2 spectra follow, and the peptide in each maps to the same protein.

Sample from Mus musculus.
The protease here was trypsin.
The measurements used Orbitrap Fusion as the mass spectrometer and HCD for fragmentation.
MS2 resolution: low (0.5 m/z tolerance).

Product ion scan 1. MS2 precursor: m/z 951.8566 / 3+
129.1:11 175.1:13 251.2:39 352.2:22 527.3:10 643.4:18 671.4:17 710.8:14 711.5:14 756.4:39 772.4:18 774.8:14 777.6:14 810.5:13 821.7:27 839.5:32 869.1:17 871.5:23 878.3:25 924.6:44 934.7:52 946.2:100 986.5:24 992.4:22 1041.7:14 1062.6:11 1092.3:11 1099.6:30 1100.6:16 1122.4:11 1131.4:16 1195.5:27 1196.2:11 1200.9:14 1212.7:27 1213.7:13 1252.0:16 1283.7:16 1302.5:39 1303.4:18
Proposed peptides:
1. LHTIKQIIDQDKHALLDVTPNAVDR (0.99)
Ion assignments: {"y1": 175.1, "b2": 251.2, "b3": 352.2, "y6": 671.4, "y13 2+": 710.8, "y7": 772.4, "y14 2+": 774.8, "b14 2+": 821.7, "b15-H2O 2+": 869.1, "y8": 871.5, "b15 2+": 878.3, "b16 2+": 934.7, "precursor-H2O 3+": 946.2, "y9": 986.5, "b17 2+": 992.4, "b18 2+": 1041.7, "b9": 1062.6, "b19 2+": 1092.3, "y10": 1099.6, "y10 13C": 1100.6, "y20 2+": 1131.4, "y21 2+": 1195.5, "y11": 1212.7, "y11 13C": 1213.7, "y22 2+": 1252.0, "y12": 1283.7, "y23 2+": 1302.5}

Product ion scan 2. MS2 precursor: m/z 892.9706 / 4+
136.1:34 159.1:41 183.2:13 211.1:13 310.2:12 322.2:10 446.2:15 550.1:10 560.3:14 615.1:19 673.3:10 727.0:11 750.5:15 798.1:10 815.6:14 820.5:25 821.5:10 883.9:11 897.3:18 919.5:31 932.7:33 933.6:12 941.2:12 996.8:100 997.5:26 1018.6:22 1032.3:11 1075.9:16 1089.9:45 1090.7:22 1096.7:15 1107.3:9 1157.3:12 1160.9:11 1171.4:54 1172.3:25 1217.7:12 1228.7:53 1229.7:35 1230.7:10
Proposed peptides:
1. HALLDVTPNAVDRLNYAQWYPIVVFLNPDSK (0.99)
Ion assignments: {"immonium Y": 136.1, "immonium W": 159.1, "b3": 322.2, "y4": 446.2, "y5": 560.3, "y11 2+ or b12-H2O 2+": 615.1, "y6": 673.3, "b19 3+": 727.0, "b7": 750.5, "b15 2+": 815.6, "y7": 820.5, "y7 13C": 821.5, "b16 2+": 897.3, "y8": 919.5, "b17 2+": 932.7, "b18 2+": 996.8, "y9": 1018.6, "b19 2+": 1089.9, "b20 2+": 1171.4, "y11": 1228.7, "y11 13C": 1229.7}

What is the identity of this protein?
Tight junction protein 1 (Tjp1, P39447).